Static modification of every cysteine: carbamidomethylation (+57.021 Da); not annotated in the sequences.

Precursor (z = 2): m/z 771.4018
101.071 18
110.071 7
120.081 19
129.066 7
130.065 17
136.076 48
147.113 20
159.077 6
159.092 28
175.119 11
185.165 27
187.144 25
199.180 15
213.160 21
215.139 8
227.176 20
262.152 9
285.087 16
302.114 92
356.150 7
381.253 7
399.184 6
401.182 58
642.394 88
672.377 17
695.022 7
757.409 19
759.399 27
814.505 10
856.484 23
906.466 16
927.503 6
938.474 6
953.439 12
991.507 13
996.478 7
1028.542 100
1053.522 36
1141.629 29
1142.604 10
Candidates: {"WDVIGDVDPVTAVR": "99%"}
Modified residues: none | Explained intensity: 54% | Bond coverage: 7 of 13 | Measured neutral mass: 1540.789 Da
Fragment assignments: 159.092 is imm. W, 175.119 is y1, 185.165 is int(VI-CO), 213.160 is int(VI), 302.114 is b2, 401.182 is b3, 642.394 is y6, 757.409 is y7, 856.484 is y8, 1028.542 is y10, 1141.629 is y11

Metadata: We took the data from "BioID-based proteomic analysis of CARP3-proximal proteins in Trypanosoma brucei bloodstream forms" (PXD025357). Sample organism: Trypanosoma brucei. Conditions of this sample: material: cells; time: bloodstream form. Proteins were proteolysed with trypsin. Instrument of acquisition: Q Exactive. Multiply charged fragments may be listed at their singly charged m/z, since the data were charge-deconvoluted.